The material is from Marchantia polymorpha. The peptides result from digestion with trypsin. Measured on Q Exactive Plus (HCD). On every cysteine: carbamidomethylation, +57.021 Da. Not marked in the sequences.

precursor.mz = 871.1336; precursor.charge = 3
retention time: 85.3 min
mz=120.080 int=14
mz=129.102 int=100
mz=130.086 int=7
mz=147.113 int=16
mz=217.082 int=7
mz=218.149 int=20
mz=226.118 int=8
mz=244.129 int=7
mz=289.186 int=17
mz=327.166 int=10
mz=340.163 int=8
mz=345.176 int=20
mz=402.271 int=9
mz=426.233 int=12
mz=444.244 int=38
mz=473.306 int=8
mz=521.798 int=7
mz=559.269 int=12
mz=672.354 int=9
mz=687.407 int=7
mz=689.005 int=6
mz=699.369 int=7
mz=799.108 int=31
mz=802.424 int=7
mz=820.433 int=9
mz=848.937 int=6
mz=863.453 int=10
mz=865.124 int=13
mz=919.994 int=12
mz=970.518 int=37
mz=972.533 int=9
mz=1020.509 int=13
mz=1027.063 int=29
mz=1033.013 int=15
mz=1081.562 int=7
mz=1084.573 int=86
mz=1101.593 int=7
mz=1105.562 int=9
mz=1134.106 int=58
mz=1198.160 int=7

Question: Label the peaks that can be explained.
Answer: 147.113: y1 +K | 218.149: y2 +A | 289.186: y3 +A | 402.271: y4 +L | 473.306: y5 +A | 687.407: y7 +DV | 802.424: y8 +D | 972.533: y10 +GL | 863.453: y16++ | 919.994: y17++ +L | 970.518: y18++ +T | 1027.063: y19++ +I | 1084.573: y20++ +D | 1134.106: y21++ +V | 1198.160: y22++ +K | 799.108: y22+++ | 217.082: b2 +TD | 345.176: b3 +K | 444.244: b4 +V | 559.269: b5 +D | 672.354: b6 +I | 521.798: b9++ +TLR | 699.369: b12++ +PEE | 820.433: b14++ +LE | 848.937: b15++ +G | 1020.509: b18++ +LDD | 1105.562: b20++ +VA | 129.102: y1-H2O | 130.086: y1-NH3 | 327.166: b3-H2O | 426.233: b4-H2O | 865.124: precursor-H2O+++ | 244.129: int DK

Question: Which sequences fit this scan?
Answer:
* TDKVDITLRPEELEGLDDVALAAK (99%)